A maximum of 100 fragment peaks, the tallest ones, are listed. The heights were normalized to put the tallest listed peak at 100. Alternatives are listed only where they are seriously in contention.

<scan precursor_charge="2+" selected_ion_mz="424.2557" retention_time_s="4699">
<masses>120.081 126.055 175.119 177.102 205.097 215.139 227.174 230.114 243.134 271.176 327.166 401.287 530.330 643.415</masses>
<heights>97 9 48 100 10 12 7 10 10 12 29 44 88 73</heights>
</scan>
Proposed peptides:
1. GFIELLR	95%
PTMs: none
Error: +0.6 ppm
Intensity explained: 91%
Backbone bonds with an ion: 4 of 6
Labelled peaks: y1 (175.119); y3 (401.287); y4 (530.330); y5 (643.415); b2 (205.097); y2-NH3 (271.176); a2 (177.102); internal IE-CO (215.139); internal LL (227.174); internal IE (243.134); Imm-F (120.081)

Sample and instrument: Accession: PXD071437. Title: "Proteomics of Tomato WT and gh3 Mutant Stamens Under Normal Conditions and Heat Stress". Source species: Solanum lycopersicum. Cleaved with trypsin. The peptides were measured on Q Exactive.